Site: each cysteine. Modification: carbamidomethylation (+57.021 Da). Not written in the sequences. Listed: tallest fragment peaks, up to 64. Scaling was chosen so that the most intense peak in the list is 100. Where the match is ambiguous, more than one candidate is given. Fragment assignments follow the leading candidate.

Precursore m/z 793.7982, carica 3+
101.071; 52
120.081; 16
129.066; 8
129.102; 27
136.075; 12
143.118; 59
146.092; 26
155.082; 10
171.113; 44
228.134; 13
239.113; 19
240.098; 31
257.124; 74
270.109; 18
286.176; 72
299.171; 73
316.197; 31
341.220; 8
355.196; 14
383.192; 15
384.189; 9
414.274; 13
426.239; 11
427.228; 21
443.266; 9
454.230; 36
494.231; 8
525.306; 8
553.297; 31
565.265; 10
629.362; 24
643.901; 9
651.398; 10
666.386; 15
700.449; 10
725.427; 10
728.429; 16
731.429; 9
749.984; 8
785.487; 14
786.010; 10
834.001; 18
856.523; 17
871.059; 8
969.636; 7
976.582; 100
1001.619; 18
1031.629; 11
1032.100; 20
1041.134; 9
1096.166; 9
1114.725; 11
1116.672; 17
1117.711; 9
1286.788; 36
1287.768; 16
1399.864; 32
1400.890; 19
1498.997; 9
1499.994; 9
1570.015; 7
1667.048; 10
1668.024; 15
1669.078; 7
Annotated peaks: 286.176 [y3]; 414.274 [y4]; 629.362 [y7]; 728.429 [y8]; 856.523 [y9]; 1116.672 [y11]; 1286.788 [y13]; 643.901 [y13++]; 1399.864 [y14]; 700.449 [y14++]; 749.984 [y15++]; 785.487 [y16++]; 976.582 [y20++]; 171.113 [b2]; 299.171 [b3]; 427.228 [b4]; 1032.100 [y21-NH3++]; 143.118 [a2]; 155.082 [internal PG]; 228.134 [internal VQ]; 257.124 [internal QQ]; 270.109 [internal PDG]; 341.220 [internal GLAV]; 383.192 [internal PDGL]; 454.230 [internal PDGLA]; 553.297 [internal PDGLAV]; 101.071 [immonium Q]; 120.081 [immonium F]
Peptide candidates:
1. AVQQPDGLAVLGIFLKVGSAKPGL with an M+1 precursor: highly likely
Chemical formula: C110H184N28O30 | Share of listed intensity explained: 65% | Backbone bonds with an ion: 13 of 23 | From protein: Carbonic anhydrase 2 (CA2, P00918) | Location: 133-156 | Measured neutral mass: 2378.373 Da (M+1 peak)

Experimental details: Sampled organism(s): Homo sapiens. Fragmentation | HCD.